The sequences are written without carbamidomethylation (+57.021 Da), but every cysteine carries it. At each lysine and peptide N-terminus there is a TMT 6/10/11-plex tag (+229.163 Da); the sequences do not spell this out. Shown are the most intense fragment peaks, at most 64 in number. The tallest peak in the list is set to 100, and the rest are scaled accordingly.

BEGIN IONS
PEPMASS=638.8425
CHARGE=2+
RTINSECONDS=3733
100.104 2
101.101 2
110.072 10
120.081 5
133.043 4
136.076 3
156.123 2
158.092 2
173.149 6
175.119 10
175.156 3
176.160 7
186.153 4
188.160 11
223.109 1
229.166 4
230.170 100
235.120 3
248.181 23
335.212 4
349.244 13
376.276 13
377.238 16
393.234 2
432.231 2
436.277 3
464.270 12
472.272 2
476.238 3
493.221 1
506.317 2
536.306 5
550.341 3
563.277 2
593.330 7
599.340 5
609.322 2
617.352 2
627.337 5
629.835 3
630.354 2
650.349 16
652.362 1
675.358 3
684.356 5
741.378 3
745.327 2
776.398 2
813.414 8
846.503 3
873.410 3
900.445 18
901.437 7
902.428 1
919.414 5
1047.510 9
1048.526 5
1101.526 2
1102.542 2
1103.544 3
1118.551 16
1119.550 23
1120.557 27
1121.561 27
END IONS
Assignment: FSYGGCK [almost certain]
Modifications: only the fixed ones
Formula: C52[13C]8H91N11[15N]2O15S
Theoretical neutral mass: 1275.6687 Da
Error: +1.3 ppm
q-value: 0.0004
Residues the ladder does not order: none
Interpreted peaks: 120.081 [immonium F]; 133.043 [immonium C(cam)]; 136.076 [immonium Y]; 230.170 [tag ion]; 349.244 [a1]; 376.276 [y1]; 377.238 [b1]; 436.277 [a2]; 464.270 [b2]; 536.306 [y2]; 593.330 [y3]; 599.340 [a3]; 609.322 [b3-18]; 627.337 [b3]; 629.835 [precursor-18^2]; 650.349 [y4]; 684.356 [b4]; 741.378 [b5]; 813.414 [y5]; 900.445 [y6]

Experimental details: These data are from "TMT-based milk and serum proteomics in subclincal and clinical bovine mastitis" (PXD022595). Sample origin: Bos taurus. The peptides come from proteins digested with trypsin. The instrument in this experiment was Q Exactive.